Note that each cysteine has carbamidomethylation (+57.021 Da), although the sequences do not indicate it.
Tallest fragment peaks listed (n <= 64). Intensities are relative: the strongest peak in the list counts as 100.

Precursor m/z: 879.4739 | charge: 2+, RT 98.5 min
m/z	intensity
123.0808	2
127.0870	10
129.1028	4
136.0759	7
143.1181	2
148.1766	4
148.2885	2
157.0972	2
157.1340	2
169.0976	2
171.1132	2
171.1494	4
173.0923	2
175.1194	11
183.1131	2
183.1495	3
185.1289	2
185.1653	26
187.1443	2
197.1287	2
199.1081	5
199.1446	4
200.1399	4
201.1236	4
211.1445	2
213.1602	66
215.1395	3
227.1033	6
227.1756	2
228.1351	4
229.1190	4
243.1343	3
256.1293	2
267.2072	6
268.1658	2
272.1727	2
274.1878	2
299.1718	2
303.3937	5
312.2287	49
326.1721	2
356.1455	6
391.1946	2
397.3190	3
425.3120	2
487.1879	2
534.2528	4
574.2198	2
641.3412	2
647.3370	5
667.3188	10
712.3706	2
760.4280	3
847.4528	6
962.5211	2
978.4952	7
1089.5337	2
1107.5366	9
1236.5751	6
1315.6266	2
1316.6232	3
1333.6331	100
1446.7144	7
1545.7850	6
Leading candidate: IVVIPEEMSILE[Methyl]SER
Posterior probability: 45%
Other candidates: LVVIPEEMSILE[Methyl]SER 45%
Leucine and isoleucine cannot be told apart here.
Precursor neutral mass: 1756.933 Da
Matched peaks under the best match: 171.1494 is VV-CO internal, 175.1194 is y1, 183.1131 is SI-H2O internal, 183.1495 is IP-CO internal, 185.1653 is a2, 199.1081 is PE-CO internal, 199.1446 is VV internal, 201.1236 is SI internal, 211.1445 is IP internal, 213.1602 is b2, 227.1033 is PE internal, 227.1756 is IL internal, 312.2287 is b3, 356.1455 is PEE internal, 391.1946 is y3, 397.3190 is a4, 425.3120 is b4, 487.1879 is PEEM internal, 534.2528 is y4, 574.2198 is PEEMS internal, 647.3370 is y5, 667.3188 is y11²⁺, 760.4280 is y6, 847.4528 is y7, 978.4952 is y8, 1089.5337 is y9-H2O, 1107.5366 is y9, 1236.5751 is y10, 1315.6266 is y11-H2O, 1316.6232 is y11-H2O iso1, 1333.6331 is y11, 1446.7144 is y12, 1545.7850 is y13

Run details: Sample source (organism): Methanococcus maripaludis. Recorded for this sample: strain: JJ (DSM 2067); genome: CP026606; material: cells; medium: McSe medium. Cleaved with trypsin. Measured on Q Exactive (HCD).